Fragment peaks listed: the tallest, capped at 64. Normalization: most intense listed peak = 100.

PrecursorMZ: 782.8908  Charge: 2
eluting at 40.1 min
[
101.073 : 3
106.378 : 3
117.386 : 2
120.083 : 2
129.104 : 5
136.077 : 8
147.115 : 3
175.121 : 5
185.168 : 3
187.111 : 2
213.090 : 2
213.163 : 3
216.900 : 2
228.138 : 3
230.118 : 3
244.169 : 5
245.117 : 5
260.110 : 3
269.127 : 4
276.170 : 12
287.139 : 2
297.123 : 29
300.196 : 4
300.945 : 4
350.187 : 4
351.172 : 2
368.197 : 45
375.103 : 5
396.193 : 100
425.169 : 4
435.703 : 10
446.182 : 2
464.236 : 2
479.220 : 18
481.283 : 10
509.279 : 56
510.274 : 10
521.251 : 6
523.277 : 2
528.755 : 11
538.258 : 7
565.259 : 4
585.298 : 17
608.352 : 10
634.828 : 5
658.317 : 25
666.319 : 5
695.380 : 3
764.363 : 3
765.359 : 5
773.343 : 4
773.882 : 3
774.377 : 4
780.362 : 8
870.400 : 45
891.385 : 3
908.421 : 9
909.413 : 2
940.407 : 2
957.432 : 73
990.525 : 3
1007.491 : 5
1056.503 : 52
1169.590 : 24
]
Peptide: [-17.0265]-QNAVIVSPDHGGMTR
Confidence: near certain
Modifications: cyclisation to pyroglutamate on the N-terminus
Formula: C65H105N21O22S
Error: +13.2 ppm
Intensity explained: 81%
Bond coverage: 10 of 14
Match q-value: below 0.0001
Observed mass: 1563.767 Da
Order not shown by the fragments: Q1-A3, H10-G11, G12-M13
Ions assigned:
396.193 → b4
957.432 → y9
509.279 → b5
1056.503 → y10
870.400 → y8
368.197 → a4
297.123 → b3
658.317 → y6
1169.590 → y11
479.220 → y9^2
585.298 → y11^2
276.170 → y2
528.755 → y10^2
481.283 → a5
435.703 → y8^2
608.352 → b6
175.121 → y1
634.828 → y12^2
300.196 → int(IVS)
269.127 → a3
774.377 → parent-NH3^2
773.343 → y7
213.163 → int(VI)
185.168 → int(VI-CO)
695.380 → b7
773.882 → parent-H2O^2
101.073 → Imm-Q
464.236 → y4
187.111 → int(VS)
213.090 → int(PD)
940.407 → y9-NH3

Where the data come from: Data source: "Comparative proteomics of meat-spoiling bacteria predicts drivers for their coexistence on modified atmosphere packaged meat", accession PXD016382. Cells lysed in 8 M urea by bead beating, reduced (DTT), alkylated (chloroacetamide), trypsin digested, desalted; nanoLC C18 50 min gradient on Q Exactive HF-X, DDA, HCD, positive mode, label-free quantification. Recorded for this sample: material: bacterial cells; medium: meat simulation medium; time: exponential growth phase. Proteolytic enzyme: trypsin. Fragment spectra were generated by HCD and measured on Q Exactive HF-X.